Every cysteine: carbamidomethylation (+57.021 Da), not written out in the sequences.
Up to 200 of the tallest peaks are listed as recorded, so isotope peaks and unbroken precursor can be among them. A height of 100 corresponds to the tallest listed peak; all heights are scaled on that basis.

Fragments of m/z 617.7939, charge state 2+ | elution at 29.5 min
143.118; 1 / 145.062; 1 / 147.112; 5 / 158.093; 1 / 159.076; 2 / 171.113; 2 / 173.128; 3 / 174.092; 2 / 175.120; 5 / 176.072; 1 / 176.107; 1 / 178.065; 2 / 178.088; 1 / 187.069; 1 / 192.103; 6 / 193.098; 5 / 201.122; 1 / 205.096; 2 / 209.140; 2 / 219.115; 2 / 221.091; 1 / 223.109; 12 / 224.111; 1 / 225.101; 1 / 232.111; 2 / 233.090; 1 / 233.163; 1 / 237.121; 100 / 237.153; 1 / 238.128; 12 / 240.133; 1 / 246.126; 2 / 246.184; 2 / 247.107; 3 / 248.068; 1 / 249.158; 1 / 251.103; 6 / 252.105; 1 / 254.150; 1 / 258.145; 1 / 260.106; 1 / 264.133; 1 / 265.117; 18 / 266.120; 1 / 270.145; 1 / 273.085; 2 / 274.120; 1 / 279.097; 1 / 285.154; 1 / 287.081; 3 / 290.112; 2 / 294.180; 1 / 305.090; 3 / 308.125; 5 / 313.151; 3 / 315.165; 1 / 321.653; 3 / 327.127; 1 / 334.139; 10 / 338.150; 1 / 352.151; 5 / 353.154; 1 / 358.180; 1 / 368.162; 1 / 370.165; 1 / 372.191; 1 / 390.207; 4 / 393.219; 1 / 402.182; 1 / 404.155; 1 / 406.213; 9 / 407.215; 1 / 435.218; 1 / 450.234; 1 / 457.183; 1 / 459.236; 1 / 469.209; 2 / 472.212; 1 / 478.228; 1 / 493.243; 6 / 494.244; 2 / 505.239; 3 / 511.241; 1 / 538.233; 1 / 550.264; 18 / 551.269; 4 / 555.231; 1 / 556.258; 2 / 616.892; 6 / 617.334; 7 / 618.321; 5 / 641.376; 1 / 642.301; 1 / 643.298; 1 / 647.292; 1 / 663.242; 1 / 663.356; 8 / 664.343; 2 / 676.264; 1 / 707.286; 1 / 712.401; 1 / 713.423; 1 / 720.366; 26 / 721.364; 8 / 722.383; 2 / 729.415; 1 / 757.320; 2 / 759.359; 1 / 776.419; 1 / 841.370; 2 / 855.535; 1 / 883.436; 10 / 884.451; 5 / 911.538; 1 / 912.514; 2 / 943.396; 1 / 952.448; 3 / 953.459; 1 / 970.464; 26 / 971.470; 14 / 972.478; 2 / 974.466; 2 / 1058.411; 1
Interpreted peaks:
mz,ion
143.118,internal GL-CO
145.062,internal GS
147.112,y1
171.113,internal GL
193.098,internal YG-CO
221.091,internal YG
223.109,internal YS-CO
224.111,internal YS-CO iso1
232.111,internal CV-CO
233.090,internal YS-H2O
237.121,a2
238.128,a2 iso1
240.133,internal LGS-H2O
246.184,y2
247.107,b2-H2O
248.068,internal SC
251.103,internal YS
252.105,internal YS iso1
258.145,internal LGS
260.106,internal CV
265.117,b2
266.120,b2 iso1
287.081,internal GSC-H2O
290.112,internal SYG-H2O
305.090,internal GSC
308.125,internal SYG
315.165,internal GLGS
334.139,b3-H2O
352.151,b3
353.154,b3 iso1
406.213,y3
407.215,y3 iso1
493.243,y4
494.244,y4 iso1
550.264,y5
551.269,y5 iso1
663.356,y6
720.366,y7
721.364,y7 iso1
883.436,y8
952.448,y9-H2O
953.459,y9-H2O iso1
970.464,y9
971.470,y9 iso1
972.478,y9 iso2
Putative peptide: TYSYGLGSCVK
Certainty: 99%
Alternatives: none close
Molecular formula: C54H83N13O18S
Monoisotopic mass: 1233.5700 Da
Intensity explained: 72%
Backbone bonds with an ion: 9 of 10
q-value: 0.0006
Organism: Homo sapiens
Cleavage: one end was not made by the enzyme
Residues whose order the peaks leave open: T1-Y2

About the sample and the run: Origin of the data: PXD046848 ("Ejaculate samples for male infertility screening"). In terms of species, the sample is from Homo sapiens. Cleaved with trypsin. Instrument of acquisition: Q Exactive HF.